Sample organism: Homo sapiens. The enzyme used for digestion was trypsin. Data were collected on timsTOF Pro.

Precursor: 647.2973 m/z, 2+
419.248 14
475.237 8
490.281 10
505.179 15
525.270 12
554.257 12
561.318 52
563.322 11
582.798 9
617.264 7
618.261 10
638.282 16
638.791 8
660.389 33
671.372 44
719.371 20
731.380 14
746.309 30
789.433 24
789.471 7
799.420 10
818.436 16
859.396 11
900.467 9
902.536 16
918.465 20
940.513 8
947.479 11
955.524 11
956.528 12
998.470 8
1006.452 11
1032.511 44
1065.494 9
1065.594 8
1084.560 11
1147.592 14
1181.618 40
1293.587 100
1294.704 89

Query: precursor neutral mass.
1292.580 Da, found by subtracting 1.00728 from the m/z and multiplying the difference by 2.

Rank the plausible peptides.
C[+71.0371]SNEEVAAMIR
Chance of being right: 0.99

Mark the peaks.
y3 at 419.248, y4 at 490.281, b4 at 505.179, y5 at 561.318, precursor-NH3++ at 638.791, y6 at 660.389, y7 at 789.433, y8-H2O at 900.467, y8 at 918.465, y9 at 1032.511

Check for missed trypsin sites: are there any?
Zero missed sites.

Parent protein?
Inverted formin-2 (INF2, Q27J81), residues 650 to 660.

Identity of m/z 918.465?
At m/z 918.465 the ion is y8, which denotes the last 8 residues (EEVAAMIR), charge 1+.